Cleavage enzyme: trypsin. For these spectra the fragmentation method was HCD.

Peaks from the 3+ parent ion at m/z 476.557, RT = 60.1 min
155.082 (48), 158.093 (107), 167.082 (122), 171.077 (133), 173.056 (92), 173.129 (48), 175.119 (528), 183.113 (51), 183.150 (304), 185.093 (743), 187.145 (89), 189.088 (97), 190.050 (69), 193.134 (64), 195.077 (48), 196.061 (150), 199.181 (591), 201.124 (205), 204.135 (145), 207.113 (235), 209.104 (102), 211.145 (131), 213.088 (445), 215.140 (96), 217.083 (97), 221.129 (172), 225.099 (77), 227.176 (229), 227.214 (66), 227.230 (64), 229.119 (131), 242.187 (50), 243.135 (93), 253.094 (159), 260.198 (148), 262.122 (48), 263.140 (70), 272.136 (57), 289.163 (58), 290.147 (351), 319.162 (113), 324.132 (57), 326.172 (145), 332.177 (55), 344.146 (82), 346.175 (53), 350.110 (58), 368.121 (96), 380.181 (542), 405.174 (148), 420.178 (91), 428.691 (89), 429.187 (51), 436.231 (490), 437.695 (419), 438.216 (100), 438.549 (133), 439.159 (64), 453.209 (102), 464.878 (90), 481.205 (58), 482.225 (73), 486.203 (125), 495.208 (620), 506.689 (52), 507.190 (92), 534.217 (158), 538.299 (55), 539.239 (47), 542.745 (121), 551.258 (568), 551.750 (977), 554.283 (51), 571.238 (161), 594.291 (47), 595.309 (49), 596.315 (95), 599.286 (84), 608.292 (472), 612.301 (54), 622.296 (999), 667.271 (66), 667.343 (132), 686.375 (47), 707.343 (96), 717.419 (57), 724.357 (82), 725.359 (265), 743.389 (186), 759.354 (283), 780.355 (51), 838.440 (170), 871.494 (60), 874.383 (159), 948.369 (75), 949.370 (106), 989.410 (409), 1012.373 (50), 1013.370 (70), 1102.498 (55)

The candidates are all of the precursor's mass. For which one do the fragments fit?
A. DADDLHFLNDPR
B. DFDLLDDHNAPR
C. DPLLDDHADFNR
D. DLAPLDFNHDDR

Answer: C (DPLLDDHADFNR). The b and y ions that match come to 2 for A, 2 for B, 17 for C and 4 for D.

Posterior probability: 0.99
Labelled peaks:
m/z 158.093: y1-NH3
m/z 175.119: y1
m/z 183.150: int(PL-CO)
m/z 185.093: a2
m/z 195.077: b2-H2O
m/z 199.181: int(LL-CO)
m/z 201.124: int(LD-CO)
m/z 209.104: int(HA)
m/z 211.145: int(PL)
m/z 213.088: b2
m/z 225.099: int(DH-CO)
m/z 227.176: int(LL)
m/z 229.119: int(LD)
m/z 253.094: int(DH)
m/z 272.136: y2-NH3
m/z 289.163: y2
m/z 324.132: int(DHA)
m/z 326.172: b3
m/z 344.146: int(LDD)
m/z 368.121: int(DDH)
m/z 380.181: y6 2+
m/z 428.691: y7-H2O 2+
m/z 436.231: y3
m/z 437.695: y7 2+
m/z 438.216: y11 3+
m/z 438.549: y11 3+ isotope
m/z 439.159: int(DDHA)
m/z 481.205: int(LDDH)
m/z 486.203: y8-H2O 2+
m/z 495.208: y8 2+
m/z 542.745: y9-H2O 2+
m/z 551.258: y4
m/z 551.750: y9 2+
m/z 554.283: b5
m/z 599.286: y10-H2O 2+
m/z 608.292: y10 2+
m/z 622.296: y5
m/z 759.354: y6
m/z 874.383: y7
m/z 989.410: y8
m/z 1102.498: y9